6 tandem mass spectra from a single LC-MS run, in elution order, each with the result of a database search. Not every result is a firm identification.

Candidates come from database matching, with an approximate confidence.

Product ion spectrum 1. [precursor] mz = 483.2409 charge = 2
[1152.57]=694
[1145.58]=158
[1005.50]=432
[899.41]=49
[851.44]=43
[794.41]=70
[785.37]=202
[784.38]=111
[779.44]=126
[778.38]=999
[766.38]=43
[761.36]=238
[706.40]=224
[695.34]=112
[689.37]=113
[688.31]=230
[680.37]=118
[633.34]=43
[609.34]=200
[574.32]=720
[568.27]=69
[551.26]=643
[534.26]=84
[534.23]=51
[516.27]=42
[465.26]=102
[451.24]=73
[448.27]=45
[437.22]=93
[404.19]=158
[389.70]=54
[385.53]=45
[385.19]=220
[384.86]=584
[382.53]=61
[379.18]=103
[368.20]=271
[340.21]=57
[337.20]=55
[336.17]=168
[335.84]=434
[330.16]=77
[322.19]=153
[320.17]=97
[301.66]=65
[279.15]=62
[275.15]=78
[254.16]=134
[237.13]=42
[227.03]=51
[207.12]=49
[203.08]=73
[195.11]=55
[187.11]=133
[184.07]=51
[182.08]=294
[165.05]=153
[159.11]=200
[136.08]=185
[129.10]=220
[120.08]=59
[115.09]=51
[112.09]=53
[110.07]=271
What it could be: not identified

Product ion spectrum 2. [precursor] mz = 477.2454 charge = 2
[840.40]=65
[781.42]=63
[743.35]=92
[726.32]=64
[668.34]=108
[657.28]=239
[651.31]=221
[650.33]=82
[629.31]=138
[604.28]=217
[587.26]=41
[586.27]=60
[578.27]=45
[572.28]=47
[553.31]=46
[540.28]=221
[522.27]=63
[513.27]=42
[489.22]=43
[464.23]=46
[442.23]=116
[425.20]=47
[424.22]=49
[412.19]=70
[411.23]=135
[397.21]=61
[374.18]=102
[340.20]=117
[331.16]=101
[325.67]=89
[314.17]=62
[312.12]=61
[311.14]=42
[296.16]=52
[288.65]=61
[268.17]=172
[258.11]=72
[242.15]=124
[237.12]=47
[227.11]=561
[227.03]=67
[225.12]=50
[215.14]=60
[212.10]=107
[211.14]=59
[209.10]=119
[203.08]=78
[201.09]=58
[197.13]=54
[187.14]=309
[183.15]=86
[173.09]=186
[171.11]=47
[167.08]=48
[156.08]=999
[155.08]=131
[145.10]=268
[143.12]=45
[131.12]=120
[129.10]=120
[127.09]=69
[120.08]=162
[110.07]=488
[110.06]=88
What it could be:
* LPNGPTHAF: medium, 75%
* LPNGPTAHF: very low, 20%
More than one sequence is compatible with the scan.
Fragment assignments (top candidate): imm. H at 110.07 | imm. F at 120.08 | a2 at 183.15 | b2 at 211.14 | y2 at 237.12 | y3 at 374.18 | y8-NH3^2+ at 412.19 | y5 at 572.28 | y6 at 629.31 | y7-NH3 at 726.32 | y7 at 743.35 | y8 at 840.40

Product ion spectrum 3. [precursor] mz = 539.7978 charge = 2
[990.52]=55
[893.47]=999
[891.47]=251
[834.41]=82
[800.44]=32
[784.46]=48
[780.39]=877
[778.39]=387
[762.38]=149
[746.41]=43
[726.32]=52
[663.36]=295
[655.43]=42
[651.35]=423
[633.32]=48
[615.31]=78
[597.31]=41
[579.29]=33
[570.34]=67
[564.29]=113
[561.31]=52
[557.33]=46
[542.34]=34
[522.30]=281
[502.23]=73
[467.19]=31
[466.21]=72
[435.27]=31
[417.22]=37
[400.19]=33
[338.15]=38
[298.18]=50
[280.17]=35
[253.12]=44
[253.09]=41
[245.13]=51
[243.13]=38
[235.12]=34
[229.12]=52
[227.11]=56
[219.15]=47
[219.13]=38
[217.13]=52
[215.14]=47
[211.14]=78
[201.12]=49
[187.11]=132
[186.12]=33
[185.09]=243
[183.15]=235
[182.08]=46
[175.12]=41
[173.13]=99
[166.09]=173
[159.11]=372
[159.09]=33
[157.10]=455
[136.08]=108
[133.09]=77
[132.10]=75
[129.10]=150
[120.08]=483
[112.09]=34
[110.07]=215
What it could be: not identified

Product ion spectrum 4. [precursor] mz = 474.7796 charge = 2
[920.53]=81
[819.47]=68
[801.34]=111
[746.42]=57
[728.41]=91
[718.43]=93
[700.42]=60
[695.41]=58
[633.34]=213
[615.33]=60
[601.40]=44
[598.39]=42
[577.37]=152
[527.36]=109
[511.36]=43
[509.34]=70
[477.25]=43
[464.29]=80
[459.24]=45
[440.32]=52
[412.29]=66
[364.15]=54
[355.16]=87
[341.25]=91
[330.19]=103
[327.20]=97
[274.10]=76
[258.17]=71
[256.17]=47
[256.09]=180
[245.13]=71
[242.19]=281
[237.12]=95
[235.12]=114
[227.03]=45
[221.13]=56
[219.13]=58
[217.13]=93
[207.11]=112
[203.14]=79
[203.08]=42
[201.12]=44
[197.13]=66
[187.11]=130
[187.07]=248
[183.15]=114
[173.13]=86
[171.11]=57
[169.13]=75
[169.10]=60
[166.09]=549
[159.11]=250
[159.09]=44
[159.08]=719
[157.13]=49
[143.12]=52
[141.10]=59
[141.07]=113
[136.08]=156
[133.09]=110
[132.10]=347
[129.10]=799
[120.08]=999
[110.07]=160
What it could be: no reliable match

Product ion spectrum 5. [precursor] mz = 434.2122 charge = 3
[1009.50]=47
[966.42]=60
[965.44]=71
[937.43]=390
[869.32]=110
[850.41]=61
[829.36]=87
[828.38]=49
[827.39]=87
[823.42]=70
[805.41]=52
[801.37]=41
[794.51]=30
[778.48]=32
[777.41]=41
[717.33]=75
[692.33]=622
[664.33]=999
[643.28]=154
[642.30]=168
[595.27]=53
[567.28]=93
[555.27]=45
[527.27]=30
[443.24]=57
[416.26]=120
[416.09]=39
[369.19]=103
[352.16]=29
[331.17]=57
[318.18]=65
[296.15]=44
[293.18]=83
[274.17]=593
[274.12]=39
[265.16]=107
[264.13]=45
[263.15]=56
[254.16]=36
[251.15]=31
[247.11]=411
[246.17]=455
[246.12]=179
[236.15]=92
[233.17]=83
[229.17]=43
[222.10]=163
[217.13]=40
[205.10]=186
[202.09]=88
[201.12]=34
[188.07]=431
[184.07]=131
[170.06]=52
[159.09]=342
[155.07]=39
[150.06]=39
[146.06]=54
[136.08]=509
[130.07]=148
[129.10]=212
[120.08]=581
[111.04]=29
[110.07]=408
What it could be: none found

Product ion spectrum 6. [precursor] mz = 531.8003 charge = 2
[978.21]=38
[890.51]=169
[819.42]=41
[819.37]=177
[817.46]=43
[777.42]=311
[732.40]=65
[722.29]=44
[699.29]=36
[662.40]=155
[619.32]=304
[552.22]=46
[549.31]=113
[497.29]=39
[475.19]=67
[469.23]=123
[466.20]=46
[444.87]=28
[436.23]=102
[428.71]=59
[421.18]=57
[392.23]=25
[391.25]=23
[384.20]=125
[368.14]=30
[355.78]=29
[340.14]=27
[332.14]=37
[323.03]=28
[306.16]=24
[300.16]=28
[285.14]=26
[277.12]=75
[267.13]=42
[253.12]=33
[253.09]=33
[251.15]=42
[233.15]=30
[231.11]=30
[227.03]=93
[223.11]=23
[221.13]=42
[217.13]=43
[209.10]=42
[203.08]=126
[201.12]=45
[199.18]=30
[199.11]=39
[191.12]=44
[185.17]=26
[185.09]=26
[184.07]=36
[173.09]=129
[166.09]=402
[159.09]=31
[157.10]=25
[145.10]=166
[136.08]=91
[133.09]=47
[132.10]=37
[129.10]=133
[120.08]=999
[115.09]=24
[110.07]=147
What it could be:
* TAIDLIGRGF: high, 99%
Theoretical neutral mass: 1061.5869 Da; Protein match: WD repeat-containing protein 7 (WDR7, Q9Y4E6)
Fragment assignments: imm. F at 120.08 | a2 at 145.10 | y1 at 166.09 | b2 at 173.09 | y2 at 223.11 | AID internal at 300.16 | y4 at 436.23 | y5 at 549.31 | y6 at 662.40 | y7 at 777.42 | y8 at 890.51

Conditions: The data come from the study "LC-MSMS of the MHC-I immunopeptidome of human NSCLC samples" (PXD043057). Sample: Homo sapiens. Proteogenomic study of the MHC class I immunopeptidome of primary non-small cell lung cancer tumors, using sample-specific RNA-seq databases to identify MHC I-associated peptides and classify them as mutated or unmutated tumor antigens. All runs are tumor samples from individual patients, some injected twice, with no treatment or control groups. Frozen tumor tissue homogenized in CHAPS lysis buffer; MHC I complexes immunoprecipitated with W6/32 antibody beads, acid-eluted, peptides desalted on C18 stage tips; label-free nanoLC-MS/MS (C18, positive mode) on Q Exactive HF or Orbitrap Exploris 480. Sample conditions: material: lung tumor tissue; clinical group: non-small cell lung carcinoma; extract: MHC class I immunoprecipitation (W6/32), eluted peptides. A protease was not used on the sample before the peptides were measured.